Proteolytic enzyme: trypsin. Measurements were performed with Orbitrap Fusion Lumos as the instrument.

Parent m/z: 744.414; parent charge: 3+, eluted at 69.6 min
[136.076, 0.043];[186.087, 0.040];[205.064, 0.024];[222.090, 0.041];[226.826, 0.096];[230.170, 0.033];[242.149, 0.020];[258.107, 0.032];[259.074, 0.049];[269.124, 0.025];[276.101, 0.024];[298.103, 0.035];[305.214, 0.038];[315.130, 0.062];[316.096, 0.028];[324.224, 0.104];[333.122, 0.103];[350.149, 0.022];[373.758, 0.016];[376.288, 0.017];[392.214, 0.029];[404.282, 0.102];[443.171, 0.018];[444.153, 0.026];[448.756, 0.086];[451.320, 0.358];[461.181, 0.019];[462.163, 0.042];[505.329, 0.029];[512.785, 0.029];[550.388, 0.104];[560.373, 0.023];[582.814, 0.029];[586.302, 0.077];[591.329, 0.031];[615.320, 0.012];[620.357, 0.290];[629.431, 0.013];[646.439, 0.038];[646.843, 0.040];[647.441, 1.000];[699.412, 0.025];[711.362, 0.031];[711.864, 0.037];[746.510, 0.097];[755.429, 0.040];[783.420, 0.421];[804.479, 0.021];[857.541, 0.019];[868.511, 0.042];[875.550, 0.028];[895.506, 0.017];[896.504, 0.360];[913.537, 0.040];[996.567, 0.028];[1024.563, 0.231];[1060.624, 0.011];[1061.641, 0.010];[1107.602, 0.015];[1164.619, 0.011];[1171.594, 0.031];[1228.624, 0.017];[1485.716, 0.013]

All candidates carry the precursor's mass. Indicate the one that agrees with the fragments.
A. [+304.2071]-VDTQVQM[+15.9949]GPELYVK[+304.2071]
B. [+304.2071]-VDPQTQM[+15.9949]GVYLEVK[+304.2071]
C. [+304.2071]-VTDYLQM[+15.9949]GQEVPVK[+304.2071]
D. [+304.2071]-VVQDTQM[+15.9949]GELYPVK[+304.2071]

C fits best. Matches (b and y ions) = 4 for A, 3 for B, 17 for C and 5 for D.

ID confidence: 99%
Annotated peaks: [(647.441, "y3"), (783.420, "b4"), (896.504, "b5"), (451.320, "y1"), (620.357, "b3"), (1024.563, "b6"), (550.388, "y2"), (324.224, "y3++"), (333.122, "QM[+15.9949]G internal"), (404.282, "b1"), (746.510, "y4"), (315.130, "GQE internal"), (136.076, "immonium Y"), (462.163, "M[+15.9949]GQE internal"), (868.511, "a5"), (186.087, "GQ internal"), (755.429, "a4"), (305.214, "cleaved tag"), (258.107, "QE internal"), (1171.594, "b7"), (505.329, "b2"), (996.567, "a6"), (875.550, "y5"), (205.064, "M[+15.9949]G internal"), (276.101, "QM[+15.9949] internal"), (242.149, "LQ internal"), (857.541, "y5-H2O"), (461.181, "QM[+15.9949]GQ internal"), (1228.624, "b8"), (376.288, "a1"), (373.758, "y4++"), (1107.602, "b7-CH4SO"), (629.431, "y3-H2O"), (1485.716, "b10"), (1164.619, "b8-CH4SO"), (1060.624, "y7")]